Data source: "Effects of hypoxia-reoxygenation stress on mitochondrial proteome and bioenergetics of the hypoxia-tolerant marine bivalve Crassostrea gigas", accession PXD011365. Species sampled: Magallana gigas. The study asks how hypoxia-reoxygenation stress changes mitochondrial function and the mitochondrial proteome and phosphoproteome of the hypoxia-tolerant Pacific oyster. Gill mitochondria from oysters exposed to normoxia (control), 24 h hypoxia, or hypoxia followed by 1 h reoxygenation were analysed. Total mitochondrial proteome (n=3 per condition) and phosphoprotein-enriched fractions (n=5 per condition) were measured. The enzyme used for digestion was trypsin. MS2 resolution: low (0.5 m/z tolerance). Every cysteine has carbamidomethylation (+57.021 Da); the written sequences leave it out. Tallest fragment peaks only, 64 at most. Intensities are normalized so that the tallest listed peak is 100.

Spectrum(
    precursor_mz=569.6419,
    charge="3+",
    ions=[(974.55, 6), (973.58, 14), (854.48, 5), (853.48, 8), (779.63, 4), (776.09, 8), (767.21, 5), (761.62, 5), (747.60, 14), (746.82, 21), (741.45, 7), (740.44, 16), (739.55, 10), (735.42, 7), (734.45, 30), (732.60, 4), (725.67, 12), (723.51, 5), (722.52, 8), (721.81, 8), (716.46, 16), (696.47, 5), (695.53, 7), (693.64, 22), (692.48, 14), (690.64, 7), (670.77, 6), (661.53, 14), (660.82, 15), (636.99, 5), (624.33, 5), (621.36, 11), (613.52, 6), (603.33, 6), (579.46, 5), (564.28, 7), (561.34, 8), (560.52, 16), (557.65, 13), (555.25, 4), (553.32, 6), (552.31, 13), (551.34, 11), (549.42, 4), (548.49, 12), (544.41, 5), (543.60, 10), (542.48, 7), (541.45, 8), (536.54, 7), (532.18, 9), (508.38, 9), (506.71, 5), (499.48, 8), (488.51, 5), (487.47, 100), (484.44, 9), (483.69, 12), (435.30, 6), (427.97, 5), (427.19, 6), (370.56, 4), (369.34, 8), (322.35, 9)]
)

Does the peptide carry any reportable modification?
No modifications to list.

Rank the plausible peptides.
1. ETGVYAIPAIQEIFR [confident]

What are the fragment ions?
{"322.35": "y2", "435.30": "y3", "692.48": "y5", "973.58": "y8", "487.47": "y8++", "579.46": "y10++", "660.82": "y11++", "621.36": "b6", "734.45": "b7", "508.38": "b10++", "636.99": "b12++", "693.64": "b13++", "603.33": "b6-H2O", "716.46": "b7-H2O", "499.48": "b10-H2O++", "735.42": "b7 isotope", "974.55": "y8 isotope"}

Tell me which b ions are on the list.
b6, b7, b10, b12 and b13.

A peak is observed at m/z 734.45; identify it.
The peak at m/z 734.45 is b7: the first 7 residues (ETGVYAI), charge 1+.